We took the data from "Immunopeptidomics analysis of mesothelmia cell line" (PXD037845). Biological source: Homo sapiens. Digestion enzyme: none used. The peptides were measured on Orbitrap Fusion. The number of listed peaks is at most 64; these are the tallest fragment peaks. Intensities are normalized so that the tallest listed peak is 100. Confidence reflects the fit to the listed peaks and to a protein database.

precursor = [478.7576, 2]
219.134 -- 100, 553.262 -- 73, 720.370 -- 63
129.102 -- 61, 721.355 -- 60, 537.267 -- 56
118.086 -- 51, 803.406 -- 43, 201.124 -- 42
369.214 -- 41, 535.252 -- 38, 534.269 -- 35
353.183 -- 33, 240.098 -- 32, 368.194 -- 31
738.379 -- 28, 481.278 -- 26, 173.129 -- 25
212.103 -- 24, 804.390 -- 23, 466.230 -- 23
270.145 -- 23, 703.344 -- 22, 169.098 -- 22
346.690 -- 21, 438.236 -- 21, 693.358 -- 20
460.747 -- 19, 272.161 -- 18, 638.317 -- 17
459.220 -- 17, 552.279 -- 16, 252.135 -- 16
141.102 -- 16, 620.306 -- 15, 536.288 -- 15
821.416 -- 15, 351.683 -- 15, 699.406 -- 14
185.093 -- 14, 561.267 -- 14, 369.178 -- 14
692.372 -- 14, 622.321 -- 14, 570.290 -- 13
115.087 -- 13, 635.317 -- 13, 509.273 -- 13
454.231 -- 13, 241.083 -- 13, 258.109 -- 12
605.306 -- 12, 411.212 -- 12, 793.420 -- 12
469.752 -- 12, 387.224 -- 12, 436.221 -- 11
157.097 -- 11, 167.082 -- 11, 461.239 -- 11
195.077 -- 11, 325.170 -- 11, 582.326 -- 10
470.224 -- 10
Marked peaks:
| m/z | ion |
|---|---|
| 118.086 | y1 |
| 219.134 | y2 |
| 387.224 | y4 |
| 699.406 | y7 |
| 258.109 | b2 |
| 570.290 | b5 |
| 738.379 | b7 |
| 201.124 | y2-H2O |
| 272.161 | y3-H2O |
| 369.214 | y4-H2O |
| 240.098 | b2-H2O |
| 241.083 | b2-NH3 |
| 368.194 | b3-H2O |
| 369.178 | b3-NH3 |
| 466.230 | b4-NH3 |
| 552.279 | b5-H2O |
| 553.262 | b5-NH3 |
| 325.170 | b6-H2O 2+ |
| 720.370 | b7-H2O |
| 721.355 | b7-NH3 |
| 821.416 | b8-H2O |
| 411.212 | b8-H2O 2+ |
| 469.752 | precursor-H2O 2+ |
| 141.102 | int. PA-CO |
| 157.097 | int. PS-CO |
| 167.082 | int. PS-H2O |
| 169.098 | int. PA |
| 185.093 | int. PS |
| 252.135 | int. PAT-H2O |
| 270.145 | int. PAT |
| 353.183 | int. PSPA |
| 454.231 | int. PSPAT |
Leading candidate: QEKPSPATV
Estimated probability: 99%
PTMs: none | Elemental formula: C41H69N11O15 | Calculated mass: 955.4975 Da | Error: +3.3 ppm | Intensity explained: 56% | Backbone bonds with an ion: 4 of 8 | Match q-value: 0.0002 | Protein match: Protein PRRC2C (PRRC2C, Q9Y520) | Species: Homo sapiens | Measured neutral mass: 955.501 Da | Residues the ladder does not order: Q1-E2, K3-S5, P6-A7